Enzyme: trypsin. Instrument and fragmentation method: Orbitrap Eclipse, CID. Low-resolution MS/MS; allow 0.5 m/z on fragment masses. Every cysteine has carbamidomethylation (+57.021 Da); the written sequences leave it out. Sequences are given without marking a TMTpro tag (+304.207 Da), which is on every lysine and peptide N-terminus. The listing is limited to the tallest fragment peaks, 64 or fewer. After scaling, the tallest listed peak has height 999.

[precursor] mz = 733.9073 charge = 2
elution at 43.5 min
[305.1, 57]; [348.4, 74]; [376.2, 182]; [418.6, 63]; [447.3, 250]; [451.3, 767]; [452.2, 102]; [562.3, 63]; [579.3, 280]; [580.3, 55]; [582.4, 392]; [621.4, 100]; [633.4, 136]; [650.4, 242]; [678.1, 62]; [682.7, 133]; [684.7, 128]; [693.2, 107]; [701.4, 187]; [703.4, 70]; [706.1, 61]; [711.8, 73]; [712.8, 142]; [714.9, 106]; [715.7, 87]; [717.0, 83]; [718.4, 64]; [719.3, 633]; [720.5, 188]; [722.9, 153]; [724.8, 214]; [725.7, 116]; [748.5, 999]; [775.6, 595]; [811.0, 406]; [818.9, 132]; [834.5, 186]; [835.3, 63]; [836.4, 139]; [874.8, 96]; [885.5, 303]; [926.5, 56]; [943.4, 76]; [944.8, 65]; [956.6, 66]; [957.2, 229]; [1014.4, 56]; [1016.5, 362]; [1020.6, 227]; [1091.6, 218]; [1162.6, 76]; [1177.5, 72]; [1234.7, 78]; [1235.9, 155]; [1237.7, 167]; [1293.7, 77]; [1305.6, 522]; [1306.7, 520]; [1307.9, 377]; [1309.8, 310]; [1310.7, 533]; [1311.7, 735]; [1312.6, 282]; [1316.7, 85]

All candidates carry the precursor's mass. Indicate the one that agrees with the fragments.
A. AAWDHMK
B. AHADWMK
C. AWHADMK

Option: A; peptide: AAWDHMK. The b and y ion matches total 12 for A, 6 for B and 7 for C.

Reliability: 0.99
Fragment ions: 348.4 (a1+); 376.2 (b1+); 447.3 (b2+); 451.3 (y1+); 452.2 (y1+ M+1); 582.4 (y2+); 633.4 (b3+); 701.4 (y3-H2O+); 719.3 (y3+); 720.5 (y3+ M+1); 724.8 (prec-H2O++); 748.5 (b4+); 834.5 (y4+); 835.3 (y4+ M+1); 885.5 (b5+); 1016.5 (b6+); 1020.6 (y5+); 1091.6 (y6+)